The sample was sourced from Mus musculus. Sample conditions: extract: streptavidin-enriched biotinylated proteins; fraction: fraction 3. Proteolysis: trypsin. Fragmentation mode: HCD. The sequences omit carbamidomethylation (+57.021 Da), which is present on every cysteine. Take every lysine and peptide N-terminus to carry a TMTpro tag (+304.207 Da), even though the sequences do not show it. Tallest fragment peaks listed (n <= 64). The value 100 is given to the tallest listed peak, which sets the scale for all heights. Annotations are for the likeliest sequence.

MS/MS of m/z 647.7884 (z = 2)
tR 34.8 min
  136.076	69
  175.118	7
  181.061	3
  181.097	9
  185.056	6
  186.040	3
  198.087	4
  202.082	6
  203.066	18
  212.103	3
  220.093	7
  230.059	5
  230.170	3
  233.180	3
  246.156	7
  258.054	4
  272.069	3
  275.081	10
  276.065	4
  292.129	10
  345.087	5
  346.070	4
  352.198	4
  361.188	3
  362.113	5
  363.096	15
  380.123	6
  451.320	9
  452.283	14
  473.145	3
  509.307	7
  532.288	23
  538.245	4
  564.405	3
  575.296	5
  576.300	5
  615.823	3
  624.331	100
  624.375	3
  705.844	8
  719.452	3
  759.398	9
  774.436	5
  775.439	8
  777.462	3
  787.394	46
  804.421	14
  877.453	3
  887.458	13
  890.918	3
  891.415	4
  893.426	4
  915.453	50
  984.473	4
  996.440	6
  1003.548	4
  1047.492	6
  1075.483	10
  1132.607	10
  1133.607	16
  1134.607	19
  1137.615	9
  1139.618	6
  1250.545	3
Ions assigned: y2 +NS (220.093), y3 +C (380.123), b1 +F (452.283), b2 +G (509.307), b3 +D (624.331), b4 +Y (787.394), b5 +Q (915.453), b6 +C (1075.483), y2-H2O (202.082), y2-NH3 (203.066), y3-H2O (362.113), y3-NH3 (363.096), a4 (759.398), a5 (887.458), a6 (1047.492), int(CN) (275.081), int(YQ) (292.129), imm Y (136.076)
Suggested sequence: FGDYQCNS
Confidence in the match: 99%
Other candidates: none close
Calculated monoisotopic mass: 1293.5620 Da
Precursor mass error: +0.2 ppm
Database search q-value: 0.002
Taxon: Mus musculus